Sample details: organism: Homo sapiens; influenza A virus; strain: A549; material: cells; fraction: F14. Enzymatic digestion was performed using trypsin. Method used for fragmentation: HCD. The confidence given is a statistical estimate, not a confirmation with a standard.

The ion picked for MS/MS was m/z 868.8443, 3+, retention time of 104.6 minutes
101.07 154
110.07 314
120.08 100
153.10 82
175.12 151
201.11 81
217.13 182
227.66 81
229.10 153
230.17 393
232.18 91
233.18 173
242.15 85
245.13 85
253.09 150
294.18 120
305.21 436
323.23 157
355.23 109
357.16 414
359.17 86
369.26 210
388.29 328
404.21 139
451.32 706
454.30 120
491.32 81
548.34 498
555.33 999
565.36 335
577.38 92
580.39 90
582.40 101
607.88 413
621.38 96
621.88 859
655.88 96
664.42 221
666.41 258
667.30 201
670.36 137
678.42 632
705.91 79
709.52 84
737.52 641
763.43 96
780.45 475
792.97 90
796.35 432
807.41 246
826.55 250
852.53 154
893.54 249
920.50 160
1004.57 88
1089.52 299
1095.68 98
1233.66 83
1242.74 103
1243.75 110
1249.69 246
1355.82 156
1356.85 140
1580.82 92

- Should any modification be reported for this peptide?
  Yes, it is modified: a TMTpro tag on the N-terminus, a TMTpro tag on K1 and a TMTpro tag on K14.

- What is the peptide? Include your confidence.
  [+304.2071]-K[+304.2071]PFNFLPMQINTNK[+304.2071] 99%

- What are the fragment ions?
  {"y1": 451.32, "y2": 565.36, "y3": 666.41, "y4": 780.45, "y5": 893.54, "y8": 1249.69, "b1": 737.52, "b1^2": 369.26, "b3^2": 491.32, "b4": 1095.68, "b4^2": 548.34, "b5": 1242.74, "b5^2": 621.88, "b6": 1355.82, "b6^2": 678.42, "y4-17": 763.43, "y6-17": 1004.57, "a1": 709.52, "internal PM-28": 201.11, "internal PF-28": 217.13, "internal PM": 229.10, "internal QI": 242.15, "internal PF": 245.13, "internal PMQ": 357.16, "internal PFN": 359.17, "imm. Q": 101.07, "imm. F": 120.08, "intact tag": 305.21, "b5+i": 1243.75}

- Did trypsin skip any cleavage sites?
  No missed cleavages.

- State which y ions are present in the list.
  y1, y2, y3, y4, y5 and y8.